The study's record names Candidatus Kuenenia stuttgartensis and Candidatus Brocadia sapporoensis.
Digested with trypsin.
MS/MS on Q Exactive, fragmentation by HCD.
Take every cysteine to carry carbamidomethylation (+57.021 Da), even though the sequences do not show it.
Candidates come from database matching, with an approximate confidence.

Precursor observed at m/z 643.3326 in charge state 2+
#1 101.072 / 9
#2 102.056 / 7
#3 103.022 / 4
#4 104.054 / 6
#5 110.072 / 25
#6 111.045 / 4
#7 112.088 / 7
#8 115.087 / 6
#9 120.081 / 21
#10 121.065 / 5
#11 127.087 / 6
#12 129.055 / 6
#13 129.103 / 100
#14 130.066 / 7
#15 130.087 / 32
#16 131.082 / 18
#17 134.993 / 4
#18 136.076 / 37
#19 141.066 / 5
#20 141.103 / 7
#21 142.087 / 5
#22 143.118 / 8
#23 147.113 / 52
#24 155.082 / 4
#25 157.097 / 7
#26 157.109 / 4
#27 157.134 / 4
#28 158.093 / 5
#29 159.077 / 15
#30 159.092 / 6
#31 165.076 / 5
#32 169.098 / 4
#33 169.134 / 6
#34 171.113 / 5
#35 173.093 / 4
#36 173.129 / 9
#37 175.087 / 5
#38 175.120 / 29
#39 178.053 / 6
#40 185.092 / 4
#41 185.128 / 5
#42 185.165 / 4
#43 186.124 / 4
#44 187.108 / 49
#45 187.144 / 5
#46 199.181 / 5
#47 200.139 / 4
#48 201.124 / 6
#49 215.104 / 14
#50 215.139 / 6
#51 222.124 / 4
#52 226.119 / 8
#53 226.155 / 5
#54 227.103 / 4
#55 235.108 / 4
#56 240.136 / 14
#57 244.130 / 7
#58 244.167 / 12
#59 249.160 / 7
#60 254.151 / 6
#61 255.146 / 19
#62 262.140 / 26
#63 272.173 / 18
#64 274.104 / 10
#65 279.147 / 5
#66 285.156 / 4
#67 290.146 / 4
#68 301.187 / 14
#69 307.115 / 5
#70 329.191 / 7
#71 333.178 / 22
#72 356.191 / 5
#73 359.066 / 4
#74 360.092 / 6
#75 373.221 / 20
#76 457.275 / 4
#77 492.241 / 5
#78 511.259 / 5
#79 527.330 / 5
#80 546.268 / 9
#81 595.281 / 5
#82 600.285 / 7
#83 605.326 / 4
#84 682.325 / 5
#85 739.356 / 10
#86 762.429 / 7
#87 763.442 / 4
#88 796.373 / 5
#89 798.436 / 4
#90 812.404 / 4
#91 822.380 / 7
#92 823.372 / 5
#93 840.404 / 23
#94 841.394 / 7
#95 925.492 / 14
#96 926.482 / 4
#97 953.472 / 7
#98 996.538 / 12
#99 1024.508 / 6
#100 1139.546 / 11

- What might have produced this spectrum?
    RGYFSAGTIADK (0.99)

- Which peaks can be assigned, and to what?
  112.088 (imm R-17); 120.081 (imm F); 129.103 (y1-18); 130.087 (y1-17); 136.076 (imm Y); 147.113 (y1); 244.130 (y2-18); 262.140 (y2); 333.178 (y3); 682.325 (b6); 739.356 (b7); 812.404 (a8); 822.380 (b8-18); 823.372 (b8-17); 840.404 (b8); 925.492 (a9); 953.472 (b9); 1024.508 (b10); 1139.546 (b11)

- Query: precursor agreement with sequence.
  The error is +3.4 ppm, given a calculated m/z of 643.3304.